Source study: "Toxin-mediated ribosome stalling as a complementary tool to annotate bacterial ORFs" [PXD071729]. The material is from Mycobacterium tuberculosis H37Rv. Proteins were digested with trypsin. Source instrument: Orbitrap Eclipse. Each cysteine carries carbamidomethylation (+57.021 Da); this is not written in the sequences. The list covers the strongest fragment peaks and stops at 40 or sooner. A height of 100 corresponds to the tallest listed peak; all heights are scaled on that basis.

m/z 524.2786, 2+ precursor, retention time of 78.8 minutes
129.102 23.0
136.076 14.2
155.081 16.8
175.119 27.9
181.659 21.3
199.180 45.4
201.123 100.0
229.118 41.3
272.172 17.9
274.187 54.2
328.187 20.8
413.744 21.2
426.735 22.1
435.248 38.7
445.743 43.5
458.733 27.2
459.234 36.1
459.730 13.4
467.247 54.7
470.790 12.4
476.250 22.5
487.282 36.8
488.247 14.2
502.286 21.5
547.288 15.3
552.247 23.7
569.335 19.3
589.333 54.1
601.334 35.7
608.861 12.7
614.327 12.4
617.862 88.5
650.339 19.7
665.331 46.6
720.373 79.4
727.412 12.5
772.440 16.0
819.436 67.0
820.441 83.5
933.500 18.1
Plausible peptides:
#1 DIVMLSDVR - near certain
Formula: C44H78N12O15S | Monoisotopic mass: 1046.5430 Da | Precursor mass error: -0.4 ppm | Bond coverage: 6 of 8 | Source protein: Probable conserved Mce associated protein (Rv0177, O07421) | Location: 63-71 | Observed mass: 1046.543 Da | Order not shown by the fragments: D1-I2, S6-D7
Explained peaks:
mz,ion
175.12,y1
274.19,y2
476.25,y4
589.33,y5
720.37,y6
819.44,y7
229.12,b2
328.19,b3
459.23,b4
201.12,a2